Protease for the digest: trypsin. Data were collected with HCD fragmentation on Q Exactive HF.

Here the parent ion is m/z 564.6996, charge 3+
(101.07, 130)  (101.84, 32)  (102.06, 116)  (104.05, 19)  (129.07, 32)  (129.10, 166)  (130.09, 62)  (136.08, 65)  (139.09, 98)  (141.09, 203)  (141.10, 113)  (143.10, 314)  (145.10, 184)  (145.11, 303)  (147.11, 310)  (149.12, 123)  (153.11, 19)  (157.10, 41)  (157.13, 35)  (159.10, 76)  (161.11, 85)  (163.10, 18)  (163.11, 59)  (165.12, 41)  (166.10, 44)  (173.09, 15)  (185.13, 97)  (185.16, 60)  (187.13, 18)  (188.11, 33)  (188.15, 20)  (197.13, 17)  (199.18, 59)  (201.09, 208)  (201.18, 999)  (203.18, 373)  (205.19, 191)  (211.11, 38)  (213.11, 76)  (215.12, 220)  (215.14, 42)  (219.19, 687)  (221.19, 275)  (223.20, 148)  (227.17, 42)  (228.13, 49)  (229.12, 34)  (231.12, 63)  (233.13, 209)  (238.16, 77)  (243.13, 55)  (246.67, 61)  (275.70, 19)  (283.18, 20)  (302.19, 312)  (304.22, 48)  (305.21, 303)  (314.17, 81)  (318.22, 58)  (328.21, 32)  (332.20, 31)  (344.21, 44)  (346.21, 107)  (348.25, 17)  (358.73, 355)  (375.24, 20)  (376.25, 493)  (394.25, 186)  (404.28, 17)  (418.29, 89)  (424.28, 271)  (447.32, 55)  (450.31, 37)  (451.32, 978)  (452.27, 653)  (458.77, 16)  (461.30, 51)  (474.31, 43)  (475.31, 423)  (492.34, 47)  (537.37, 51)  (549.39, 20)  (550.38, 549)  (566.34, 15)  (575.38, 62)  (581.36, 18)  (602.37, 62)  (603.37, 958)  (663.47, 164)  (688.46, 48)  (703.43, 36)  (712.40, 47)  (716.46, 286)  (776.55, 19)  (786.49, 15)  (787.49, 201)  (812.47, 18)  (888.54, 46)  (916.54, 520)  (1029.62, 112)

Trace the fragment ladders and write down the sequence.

For the precursor at m/z 564.6996 in charge state 3+, the neutral mass is 1691.077 Da.

The y ions, taken from the C-terminus, build up from water plus a proton (19.018):
y1 451.32: +432.30 = K(+304.21)
y2 550.38: +99.06 = V
y3 663.47: +113.09 = L/I
y4 776.55: +113.08 = L/I
Difference between MH+ and the last y ion: 915.53 = a gap, left open

For the b series, read from the N-terminus and start from a proton (1.007):
b1 376.25: +375.24 = A with the terminal +304.21
b2 475.31: +99.06 = V
b3 603.37: +128.06 = Q
b4 716.46: +113.09 = L/I
b5 787.49: +71.03 = A
b6 916.54: +129.05 = E
b7 1029.62: +113.08 = L/I
Remaining mass between the last b ion and MH+ - H2O: 644.45 = a gap, left open

The peptide [iTRAQ8plex]-AVQIAELLVK[iTRAQ8plex] is the match, with a theoretical mass of 1691.081 Da. These steps cannot tell L from I.

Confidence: 0.99
Fragment ions: 101.07 is immonium Q, 102.06 is immonium E, 275.70 is y2^2, 305.21 is intact tag, 314.17 is internal IAE, 348.25 is a1, 376.25 is b1, 447.32 is a2, 451.32 is y1, 475.31 is b2, 550.38 is y2, 575.38 is a3, 603.37 is b3, 663.47 is y3, 688.46 is a4, 716.46 is b4, 776.55 is y4, 787.49 is b5, 888.54 is a6, 916.54 is b6, 1029.62 is b7